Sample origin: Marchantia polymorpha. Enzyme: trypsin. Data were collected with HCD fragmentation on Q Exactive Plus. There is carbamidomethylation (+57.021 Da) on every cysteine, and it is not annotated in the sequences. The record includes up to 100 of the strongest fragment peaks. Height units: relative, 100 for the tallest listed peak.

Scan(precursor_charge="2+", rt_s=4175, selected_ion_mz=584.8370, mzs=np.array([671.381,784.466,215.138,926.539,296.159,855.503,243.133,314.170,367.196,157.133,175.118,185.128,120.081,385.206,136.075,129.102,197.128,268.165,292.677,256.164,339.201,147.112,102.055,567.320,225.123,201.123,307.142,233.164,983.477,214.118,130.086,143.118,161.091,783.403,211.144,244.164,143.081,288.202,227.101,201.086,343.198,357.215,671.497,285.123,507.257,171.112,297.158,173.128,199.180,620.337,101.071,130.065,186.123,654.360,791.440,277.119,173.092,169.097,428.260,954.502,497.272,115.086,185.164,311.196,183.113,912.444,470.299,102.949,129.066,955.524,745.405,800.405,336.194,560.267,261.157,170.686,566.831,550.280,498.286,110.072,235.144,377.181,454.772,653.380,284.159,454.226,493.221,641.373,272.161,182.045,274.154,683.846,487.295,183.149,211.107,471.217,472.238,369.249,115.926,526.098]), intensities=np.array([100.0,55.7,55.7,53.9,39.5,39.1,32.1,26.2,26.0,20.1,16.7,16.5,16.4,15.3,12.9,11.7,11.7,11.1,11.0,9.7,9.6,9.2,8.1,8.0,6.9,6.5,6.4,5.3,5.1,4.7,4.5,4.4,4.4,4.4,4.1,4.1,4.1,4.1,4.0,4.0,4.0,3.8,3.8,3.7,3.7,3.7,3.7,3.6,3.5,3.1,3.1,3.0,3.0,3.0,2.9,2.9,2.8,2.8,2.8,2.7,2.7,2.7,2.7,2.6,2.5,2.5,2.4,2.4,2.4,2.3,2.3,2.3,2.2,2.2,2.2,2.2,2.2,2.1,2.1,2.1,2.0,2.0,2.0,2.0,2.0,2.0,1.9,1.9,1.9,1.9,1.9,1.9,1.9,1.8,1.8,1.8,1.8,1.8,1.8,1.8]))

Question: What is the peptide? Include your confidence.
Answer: ELAALSPAQLR, probability 0.99

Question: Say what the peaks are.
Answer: 175.12 is y_1; 288.20 is y_2; 487.30 is y_4; 292.68 is y_5^2+; 671.38 is y_6; 336.19 is y_6^2+; 784.47 is y_7; 855.50 is y_8; 926.54 is y_9; 243.13 is b_2; 314.17 is b_3; 385.21 is b_4; 498.29 is b_5; 654.36 is y_6-17; 454.77 is y_9-18^2+; 225.12 is b_2-18; 296.16 is b_3-18; 367.20 is b_4-18; 102.06 is a_1; 215.14 is a_2; 357.22 is a_4; 470.30 is a_5; 115.09 is int. AA-28; 143.08 is int. AA; 157.13 is int. LA-28; 169.10 is int. PA; 173.13 is int. LS-28; 183.11 is int. LS-18; 185.13 is int. LA; 201.12 is int. LS; 256.16 is int. LAA; 272.16 is int. ALS; 343.20 is int. AALS; 369.25 is int. LAAL; 101.07 is immonium Q

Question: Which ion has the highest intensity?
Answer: m/z 671.381 corresponds to y_6, i.e. the last 6 residues (SPAQLR), charge 1+.

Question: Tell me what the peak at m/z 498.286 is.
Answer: The ion b_5 accounts for m/z 498.286: the first 5 residues (ELAAL), charge 1+.

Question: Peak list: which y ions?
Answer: y1, y2, y4, y5, y6, y7, y8 and y9.

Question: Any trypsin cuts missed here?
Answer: None.